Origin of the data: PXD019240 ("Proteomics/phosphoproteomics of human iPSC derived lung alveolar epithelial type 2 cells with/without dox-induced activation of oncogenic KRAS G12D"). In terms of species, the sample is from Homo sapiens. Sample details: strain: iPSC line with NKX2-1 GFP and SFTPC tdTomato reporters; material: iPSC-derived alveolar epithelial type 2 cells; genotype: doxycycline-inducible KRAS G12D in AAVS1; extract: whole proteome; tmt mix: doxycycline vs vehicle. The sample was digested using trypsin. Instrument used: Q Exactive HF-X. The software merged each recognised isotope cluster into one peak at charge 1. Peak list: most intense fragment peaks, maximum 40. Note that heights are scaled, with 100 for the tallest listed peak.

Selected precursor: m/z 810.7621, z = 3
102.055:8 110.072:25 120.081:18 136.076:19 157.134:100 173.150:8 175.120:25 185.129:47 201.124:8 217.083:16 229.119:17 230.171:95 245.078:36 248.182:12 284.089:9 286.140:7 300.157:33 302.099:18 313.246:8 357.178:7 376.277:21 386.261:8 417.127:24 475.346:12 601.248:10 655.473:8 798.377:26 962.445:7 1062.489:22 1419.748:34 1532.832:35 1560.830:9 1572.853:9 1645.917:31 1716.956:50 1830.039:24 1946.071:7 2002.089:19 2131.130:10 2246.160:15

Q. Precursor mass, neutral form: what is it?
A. 2429.264 Da [(m/z − 1.00728) × 3].

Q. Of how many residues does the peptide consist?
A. Residue count: 20.

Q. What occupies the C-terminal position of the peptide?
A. R (arginine).

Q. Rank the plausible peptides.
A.
1. ALDEGDIALLK[+229.1629]TYGQSTYSR: very strong

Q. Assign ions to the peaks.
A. 175.120 -> y1 | 798.377 -> y7 | 1062.489 -> y9 | 1419.748 -> y10 | 1532.832 -> y11 | 1645.917 -> y12 | 1716.956 -> y13 | 1830.039 -> y14 | 2002.089 -> y16 | 2131.130 -> y17 | 2246.160 -> y18 | 185.129 -> b2 | 300.157 -> b3 | 601.248 -> b6 | 157.134 -> a2 | 201.124 -> internal-LD-CO | 217.083 -> internal-DE-CO | 229.119 -> internal-LD | 245.078 -> internal-DE | 284.089 -> internal-DEG-H2O | 286.140 -> internal-GDI | 302.099 -> internal-DEG | 357.178 -> internal-GDIA | 417.127 -> internal-DEGD | 655.473 -> internal-ALLK[+229.1629] | 102.055 -> imm E | 136.076 -> imm Y | 230.171 -> whole tag

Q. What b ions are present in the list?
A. b2, b3 and b6.

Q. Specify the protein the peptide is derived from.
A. 26S proteasome regulatory subunit 7 (PSMC2, P35998), residues 24 to 43.